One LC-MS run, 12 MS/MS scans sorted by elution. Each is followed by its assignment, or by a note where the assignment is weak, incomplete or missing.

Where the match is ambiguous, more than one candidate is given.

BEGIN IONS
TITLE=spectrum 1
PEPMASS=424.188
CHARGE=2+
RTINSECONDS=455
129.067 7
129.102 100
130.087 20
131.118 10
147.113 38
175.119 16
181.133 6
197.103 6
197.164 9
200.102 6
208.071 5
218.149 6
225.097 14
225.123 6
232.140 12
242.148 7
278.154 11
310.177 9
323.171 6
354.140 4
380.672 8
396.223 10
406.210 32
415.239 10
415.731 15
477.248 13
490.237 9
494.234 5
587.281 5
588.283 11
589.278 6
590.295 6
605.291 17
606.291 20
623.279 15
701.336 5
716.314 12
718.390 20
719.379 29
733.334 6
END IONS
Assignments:
175.12: y1
232.14: y2
494.23: y4
623.28: y5
380.67: y6²⁺
225.10: b2
354.14: b3
197.10: a2
Match: SHEFDGR
Estimated probability: 80%
Next best: anything else (prob. 20%)

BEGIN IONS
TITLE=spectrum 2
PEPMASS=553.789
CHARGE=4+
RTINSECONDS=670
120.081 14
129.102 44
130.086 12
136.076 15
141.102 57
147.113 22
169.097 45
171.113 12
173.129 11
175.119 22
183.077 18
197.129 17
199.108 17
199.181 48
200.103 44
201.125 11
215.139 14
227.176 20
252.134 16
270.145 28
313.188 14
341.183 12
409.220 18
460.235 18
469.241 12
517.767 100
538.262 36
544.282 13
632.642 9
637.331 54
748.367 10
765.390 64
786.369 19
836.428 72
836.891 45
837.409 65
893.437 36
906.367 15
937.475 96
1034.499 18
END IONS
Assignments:
147.11: y1
786.37: y14²⁺
836.89: y15²⁺
893.44: y16²⁺
227.18: b2
129.10: y1-H2O
130.09: y1-NH3
201.13: y2-NH3
199.18: a2
Match: ILAQITGTEHLKESENDNAK as its M+1 isotope
Estimated probability: 90%

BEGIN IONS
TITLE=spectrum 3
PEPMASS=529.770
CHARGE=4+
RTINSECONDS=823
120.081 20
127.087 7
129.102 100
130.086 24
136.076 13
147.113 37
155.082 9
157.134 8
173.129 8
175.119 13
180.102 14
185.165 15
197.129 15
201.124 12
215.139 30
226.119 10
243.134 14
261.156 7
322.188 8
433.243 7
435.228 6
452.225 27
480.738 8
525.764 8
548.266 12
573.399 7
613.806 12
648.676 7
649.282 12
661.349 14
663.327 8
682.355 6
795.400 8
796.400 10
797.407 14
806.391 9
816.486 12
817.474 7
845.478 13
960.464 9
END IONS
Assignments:
147.11: y1
261.16: y2
433.24: y4
548.27: y5
661.35: y6
435.23: y8²⁺
613.81: y11²⁺
663.33: y17³⁺
649.28: b5
129.10: y1-H2O
130.09: y1-NH3
322.19: internal AHI
Match: KLEM(diox)DLKDLEAHIDTANK
Estimated probability: 85%
Next best: anything else (prob. 15%)

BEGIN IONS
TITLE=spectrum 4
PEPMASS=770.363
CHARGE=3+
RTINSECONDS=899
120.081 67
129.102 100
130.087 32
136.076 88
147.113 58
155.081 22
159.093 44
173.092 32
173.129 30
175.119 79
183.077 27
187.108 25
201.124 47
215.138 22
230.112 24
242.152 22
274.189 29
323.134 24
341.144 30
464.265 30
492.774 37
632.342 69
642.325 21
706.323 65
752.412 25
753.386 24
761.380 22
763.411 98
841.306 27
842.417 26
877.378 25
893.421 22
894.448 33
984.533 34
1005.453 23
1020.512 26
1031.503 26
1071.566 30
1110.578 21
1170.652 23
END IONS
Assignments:
175.12: y1
274.19: y2
1020.51: y9
159.09: Imm-W
Match: KWEEAMANAQETGNLVM(ox)DVR as its M+1 isotope
Estimated probability: 55%
Next best: anything else (prob. 45%)

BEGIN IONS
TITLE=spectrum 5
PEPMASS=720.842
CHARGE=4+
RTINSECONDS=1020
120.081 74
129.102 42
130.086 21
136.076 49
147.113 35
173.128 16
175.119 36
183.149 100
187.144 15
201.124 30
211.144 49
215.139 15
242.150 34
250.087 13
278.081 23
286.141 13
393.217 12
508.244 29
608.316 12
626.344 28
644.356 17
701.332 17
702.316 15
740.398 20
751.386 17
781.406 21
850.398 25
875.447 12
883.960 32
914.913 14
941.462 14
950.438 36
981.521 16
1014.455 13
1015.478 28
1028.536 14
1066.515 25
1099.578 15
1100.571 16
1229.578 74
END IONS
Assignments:
175.12: y1
644.36: y5
781.41: y6
981.52: y8
608.32: y10²⁺
751.39: y13²⁺
120.08: Imm-F
Match: TGLDSPTGFDSSDVTANSFTVHW(ox)VAPR
Estimated probability: 30%
Next best: TGLDSPTGFDSSDVTANSFTVHWVAP(ox)R (prob. 10%); anything else (prob. 60%)
The site of the modification is ambiguous.

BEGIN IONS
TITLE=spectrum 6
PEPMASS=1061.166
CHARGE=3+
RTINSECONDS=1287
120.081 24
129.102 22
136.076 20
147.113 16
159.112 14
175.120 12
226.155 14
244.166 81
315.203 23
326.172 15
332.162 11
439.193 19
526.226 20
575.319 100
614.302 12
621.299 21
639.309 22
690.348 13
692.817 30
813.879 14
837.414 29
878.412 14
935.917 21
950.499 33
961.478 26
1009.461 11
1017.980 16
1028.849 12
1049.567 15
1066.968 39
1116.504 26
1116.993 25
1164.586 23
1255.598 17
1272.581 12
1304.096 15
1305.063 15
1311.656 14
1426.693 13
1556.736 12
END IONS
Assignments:
147.11: y1
244.17: y2
315.20: y3
575.32: y5
690.35: y6
837.41: y7
950.50: y8
1049.57: y9
1164.59: y10
1311.66: y11
1426.69: y12
439.19: b4
526.23: b5
639.31: b6
692.82: b12²⁺
813.88: b14²⁺
935.92: b16²⁺
1066.97: b18²⁺
1116.50: b19²⁺
1304.10: b22²⁺
129.10: y1-H2O
226.16: y2-H2O
621.30: b6-H2O
961.48: b9-H3PO4
1017.98: b18-H3PO4²⁺
159.11: a2
326.17: internal PVE
332.16: internal PYA
120.08: Imm-F
136.08: Imm-Y
Match: SVDHSLPRS(ph)PVELEEDFDVIFDPYAPK
Estimated probability: 90%
Next best: SVDHSIPRS(ph)PVELEEDFDVIFDPYAPK (prob. 10%)
Mass alone cannot separate the I and L versions.

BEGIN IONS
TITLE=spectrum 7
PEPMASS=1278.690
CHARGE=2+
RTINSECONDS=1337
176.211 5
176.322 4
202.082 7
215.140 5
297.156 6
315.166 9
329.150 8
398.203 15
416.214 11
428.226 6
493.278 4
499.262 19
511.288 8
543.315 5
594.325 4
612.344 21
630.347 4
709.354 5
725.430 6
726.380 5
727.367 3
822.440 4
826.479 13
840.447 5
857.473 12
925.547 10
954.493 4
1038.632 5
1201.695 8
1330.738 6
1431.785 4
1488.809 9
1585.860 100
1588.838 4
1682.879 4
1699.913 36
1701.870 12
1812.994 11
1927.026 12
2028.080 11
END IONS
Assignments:
428.23: y4
499.26: y5
612.34: y6
725.43: y7
826.48: y8
925.55: y9
1038.63: y10
1201.70: y11
1330.74: y12
1431.79: y13
1488.81: y14
1585.86: y15
1699.91: y16
1812.99: y17
1927.03: y18
2028.08: y19
202.08: b2
315.17: b3
416.21: b4
630.35: b6
857.47: b8
1682.88: y16-NH3
297.16: b3-H2O
398.20: b4-H2O
511.29: b5-H2O
726.38: b7-H2O
727.37: b7-NH3
840.45: b8-NH3
954.49: b9-NH3
215.14: internal IT
Match: NSITLTNLNPGTEYIVTIIAVN(-nh3)GR
Estimated probability: 70%
Next best: anything else (prob. 30%)

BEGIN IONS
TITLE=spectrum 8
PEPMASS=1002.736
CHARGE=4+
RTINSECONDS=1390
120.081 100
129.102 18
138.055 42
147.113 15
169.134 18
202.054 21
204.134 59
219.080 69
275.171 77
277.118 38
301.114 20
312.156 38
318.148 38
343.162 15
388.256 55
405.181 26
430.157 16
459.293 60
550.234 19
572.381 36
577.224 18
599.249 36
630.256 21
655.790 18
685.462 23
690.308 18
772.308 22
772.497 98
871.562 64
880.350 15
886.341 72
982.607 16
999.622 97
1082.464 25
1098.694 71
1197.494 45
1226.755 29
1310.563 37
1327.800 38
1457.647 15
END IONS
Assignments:
147.11: y1
204.13: y2
275.17: y3
388.26: y4
459.29: y5
572.38: y6
685.46: y7
772.50: y8
871.56: y9
999.62: y10
1098.69: y11
1226.76: y12
1327.80: y13
772.31: b7
886.34: b8
1082.46: b10
1197.49: b11
1457.65: b13
129.10: y1-H2O
277.12: internal FE
301.11: internal AND
312.16: internal PVD
318.15: internal MVS
343.16: internal NDL
430.16: internal EAND
120.08: Imm-F
Match: AMVSYGM(diox)NPVDLFEANDLFESGNM(ox)TQVQVSLLALAGK
Estimated probability: 45%
Next best: AM(diox)VSYGMNPVDLFEANDLFESGNM(ox)TQVQVSLLALAGK (prob. 40%); anything else (prob. 15%)
The site of the modification is ambiguous.

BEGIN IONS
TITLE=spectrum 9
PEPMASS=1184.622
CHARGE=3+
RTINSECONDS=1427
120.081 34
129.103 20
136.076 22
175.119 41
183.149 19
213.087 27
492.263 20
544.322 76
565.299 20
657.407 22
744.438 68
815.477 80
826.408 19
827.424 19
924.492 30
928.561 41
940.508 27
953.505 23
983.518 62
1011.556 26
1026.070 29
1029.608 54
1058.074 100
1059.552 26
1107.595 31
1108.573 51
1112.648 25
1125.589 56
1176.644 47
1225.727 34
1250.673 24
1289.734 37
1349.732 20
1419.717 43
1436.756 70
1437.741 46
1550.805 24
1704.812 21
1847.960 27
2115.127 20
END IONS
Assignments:
175.12: y1
544.32: y6
657.41: y7
744.44: y8
815.48: y9
928.56: y10
1029.61: y11
1176.64: y12
1289.73: y13
1847.96: y18
924.49: y18²⁺
2115.13: y21
1058.07: y21²⁺
1107.60: y22²⁺
827.42: b7
940.51: b8
1011.56: b9
1125.59: b10
1436.76: b13
1112.65: y12-CH4SO
1225.73: y13-CH4SO
1026.07: y21-CH4SO²⁺
120.08: b2-H2O²⁺
1108.57: b10-NH3
1419.72: b13-NH3
213.09: internal PD
565.30: internal PLGPAE
Match: QKIEEAQLANPDVPLGPAENFLM(ox)TLASIGGLAAR as its M+1 isotope
Estimated probability: 90%
Next best: QKIEEAQLAN(deam)PDVPLGPAENFLM(ox)TLASIGGLAAR (prob. 5%)
The 1 Da shift has two readings: isotope or deamidation.

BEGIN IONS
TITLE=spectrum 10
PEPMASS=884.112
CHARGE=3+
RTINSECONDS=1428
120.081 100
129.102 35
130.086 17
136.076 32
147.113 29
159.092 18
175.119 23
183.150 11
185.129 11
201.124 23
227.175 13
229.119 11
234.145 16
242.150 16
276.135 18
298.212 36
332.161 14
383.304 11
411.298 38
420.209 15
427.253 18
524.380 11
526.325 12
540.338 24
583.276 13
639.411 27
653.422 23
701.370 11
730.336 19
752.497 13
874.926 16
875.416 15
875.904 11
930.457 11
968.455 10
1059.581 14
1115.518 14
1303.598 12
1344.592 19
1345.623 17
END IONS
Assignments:
147.11: y1
234.15: y2
968.46: y7
1115.52: y8
1303.60: y10
129.10: y1-H2O
130.09: y1-NH3
332.16: b3-H2O
298.21: internal ILA
120.08: Imm-F
136.08: Imm-Y
159.09: Imm-W
Match: YSVWIGGSILASLSTFQQM(ox)W(diox)ISK
Estimated probability: 35%
Next best: anything else (prob. 65%)

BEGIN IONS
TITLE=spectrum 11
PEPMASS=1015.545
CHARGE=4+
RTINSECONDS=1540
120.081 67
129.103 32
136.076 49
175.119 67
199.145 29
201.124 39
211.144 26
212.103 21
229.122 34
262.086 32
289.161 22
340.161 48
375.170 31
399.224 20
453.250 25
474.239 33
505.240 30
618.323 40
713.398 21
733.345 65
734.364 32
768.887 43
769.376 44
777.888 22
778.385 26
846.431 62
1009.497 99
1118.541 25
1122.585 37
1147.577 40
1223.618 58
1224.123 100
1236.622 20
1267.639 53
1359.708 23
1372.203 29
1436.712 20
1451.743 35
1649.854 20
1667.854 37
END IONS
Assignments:
175.12: y1
289.16: y2
505.24: y4
618.32: y5
733.35: y6
846.43: y7
1009.50: y8
1122.59: y9
1223.62: b11
1451.74: b13
201.12: internal LS
211.14: internal IP
212.10: internal PN
340.16: internal PNQ
453.25: internal IPNQ
713.40: internal PNQLFI
120.08: Imm-F
136.08: Imm-Y
Match: NMLVLNLSHNSIDTIPNQLFINLTDLLYLDLSENR as its M+3 isotope
Estimated probability: 70%
Next best: NMLVLNLSHNSIDTIPN(deam)QLFINLTDLLYLDLSENR as its M+2 isotope (prob. 5%); NMLVLNLSHNSIDTIPNQLFIN(deam)LTDLLYLDLSENR as its M+2 isotope (prob. 5%); anything else (prob. 20%)
The 1 Da shift has two readings: isotope or deamidation.

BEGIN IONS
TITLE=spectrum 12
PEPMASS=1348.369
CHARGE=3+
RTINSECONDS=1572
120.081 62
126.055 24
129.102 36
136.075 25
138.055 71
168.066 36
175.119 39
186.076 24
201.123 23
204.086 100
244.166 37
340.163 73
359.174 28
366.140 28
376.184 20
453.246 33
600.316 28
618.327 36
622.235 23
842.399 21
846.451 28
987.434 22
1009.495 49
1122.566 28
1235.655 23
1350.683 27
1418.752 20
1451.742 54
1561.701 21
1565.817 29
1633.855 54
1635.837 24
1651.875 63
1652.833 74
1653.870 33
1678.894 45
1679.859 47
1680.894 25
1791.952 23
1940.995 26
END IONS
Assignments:
175.12: y1
618.33: y5
1009.50: y8
1122.57: y9
1235.66: y10
1350.68: y11
1451.74: y12
1791.95: y15
1679.86: y29²⁺
359.17: b3
1652.83: b15
600.32: y5-H2O
201.12: internal LS
340.16: internal PNQ
453.25: internal IPNQ
120.08: Imm-F
136.08: Imm-Y
Match: NMLVLNLSHN(deam)SIDSIPNQLFINLTDLLYLDLSENR
Estimated probability: 55%
Next best: NMLVLNLSHNSIDSIPN(deam)QLFINLTDLLYLDLSENR (prob. 15%); NMLVLNLSHNSIDSIPNQLFINLTDLLYLDLSENR as its M+1 isotope (prob. 10%); NMLVLN(deam)LSHNSIDSIPNQLFINLTDLLYLDLSENR (prob. 5%); anything else (prob. 15%)
The 1 Da shift has two readings: isotope or deamidation.

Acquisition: Sample conditions: strain: H9c2. The digesting enzyme was trypsin. Fragmentation: HCD.